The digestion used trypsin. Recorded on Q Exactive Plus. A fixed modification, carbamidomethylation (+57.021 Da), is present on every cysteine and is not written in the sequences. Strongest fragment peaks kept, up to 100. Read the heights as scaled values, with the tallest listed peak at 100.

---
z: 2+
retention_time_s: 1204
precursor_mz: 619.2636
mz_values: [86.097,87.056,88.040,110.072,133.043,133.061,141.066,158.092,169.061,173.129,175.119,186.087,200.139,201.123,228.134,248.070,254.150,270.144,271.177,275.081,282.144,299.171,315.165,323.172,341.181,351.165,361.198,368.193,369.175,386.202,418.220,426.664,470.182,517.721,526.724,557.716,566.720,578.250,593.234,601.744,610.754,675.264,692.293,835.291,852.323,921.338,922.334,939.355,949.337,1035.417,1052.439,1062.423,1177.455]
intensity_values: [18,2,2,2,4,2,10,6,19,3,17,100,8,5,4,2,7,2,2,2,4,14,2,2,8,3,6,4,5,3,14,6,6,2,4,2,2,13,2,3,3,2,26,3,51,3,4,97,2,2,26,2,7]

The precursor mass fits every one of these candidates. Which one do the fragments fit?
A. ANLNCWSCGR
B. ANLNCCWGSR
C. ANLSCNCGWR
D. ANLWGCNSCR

(C)

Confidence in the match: 99%
Assigned peaks: 86.097 -> imm. L/I, 87.056 -> imm. N, 133.043 -> imm. C(cam), 158.092 -> a(2), 169.061 -> b(2)-NH3, 173.129 -> LS-CO internal, 175.119 -> y(1), 186.087 -> b(2), 200.139 -> NL-CO internal, 201.123 -> LS internal, 228.134 -> NL internal, 248.070 -> SC internal, 271.177 -> a(3), 275.081 -> CN internal, 282.144 -> b(3)-NH3, 299.171 -> b(3), 315.165 -> NLS internal, 361.198 -> y(2), 368.193 -> b(4)-H2O, 369.175 -> b(4)-NH3, 386.202 -> b(4), 418.220 -> y(3), 426.664 -> y(6)++, 470.182 -> y(7)++, 517.721 -> y(8)-H2O++, 526.724 -> y(8)++, 578.250 -> y(4), 610.754 -> precursor-NH3++, 675.264 -> y(5)-NH3, 692.293 -> y(5), 835.291 -> y(6)-NH3, 852.323 -> y(6), 921.338 -> y(7)-H2O, 922.334 -> y(7)-NH3, 939.355 -> y(7), 1035.417 -> y(8)-NH3, 1052.439 -> y(8)